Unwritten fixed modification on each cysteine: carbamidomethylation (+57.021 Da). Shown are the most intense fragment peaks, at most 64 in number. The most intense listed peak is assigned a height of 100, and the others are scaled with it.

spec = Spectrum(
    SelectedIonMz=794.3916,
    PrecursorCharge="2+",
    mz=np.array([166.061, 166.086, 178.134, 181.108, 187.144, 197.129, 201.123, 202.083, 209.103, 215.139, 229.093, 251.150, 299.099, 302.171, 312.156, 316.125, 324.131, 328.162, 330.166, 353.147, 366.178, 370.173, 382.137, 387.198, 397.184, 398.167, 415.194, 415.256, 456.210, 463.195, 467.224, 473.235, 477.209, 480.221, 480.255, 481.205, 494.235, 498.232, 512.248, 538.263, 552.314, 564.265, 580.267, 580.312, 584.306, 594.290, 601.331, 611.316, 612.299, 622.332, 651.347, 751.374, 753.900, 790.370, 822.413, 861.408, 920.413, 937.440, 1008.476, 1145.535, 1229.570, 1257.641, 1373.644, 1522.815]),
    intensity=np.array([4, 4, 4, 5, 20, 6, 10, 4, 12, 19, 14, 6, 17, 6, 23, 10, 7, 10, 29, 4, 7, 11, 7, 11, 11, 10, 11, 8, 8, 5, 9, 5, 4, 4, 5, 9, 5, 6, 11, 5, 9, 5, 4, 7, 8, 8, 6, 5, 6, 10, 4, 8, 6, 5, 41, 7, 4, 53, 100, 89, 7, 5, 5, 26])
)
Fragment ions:
166.086	y1
480.255	y4
622.332	y6
751.374	y7
822.413	y8
937.440	y9
1008.476	y10
1145.535	y11
1373.644	y13
215.139	b2
330.166	b3
580.312	b5
651.347	b6
920.413	y9-NH3
564.265	y11-H2O^2
197.129	b2-H2O
312.156	b3-H2O
187.144	a2
302.171	a3
552.314	a5
181.108	int. HA-CO
209.103	int. HA
251.150	int. IH
324.131	int. HAD
366.178	int. DIH
467.224	int. TDIH
Candidate sequences:
- LTDIHADAEAARASF	0.99
PTMs: none
Chemical formula: C68H106N20O24
Matched intensity: 62%
Cleavages seen: 10 of 14
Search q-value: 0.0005
Source protein: Uncharacterized protein R144.12 (R144.12, Q629J5)
Species: Caenorhabditis elegans
Neutral mass: 1586.769 Da
Stretches of unproven order: L1-T2, R12-S14

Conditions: The sample was taken from Caenorhabditis elegans. The sample: strain: syp-4::ha(ie29); gfp::cosa-1(meIs8); genotype: HA-tagged SYP-4, GFP-tagged COSA-1; material: meiotic nuclei from germline; time: young adult (48 hours after L1); medium: peptone-enriched nematode growth medium with E. coli OP50; treatment: bait: anti-HA antibody (SYP-4::HA); extract: anti-HA immunoprecipitation, in-gel digestion. Digestion was done with chymotrypsin.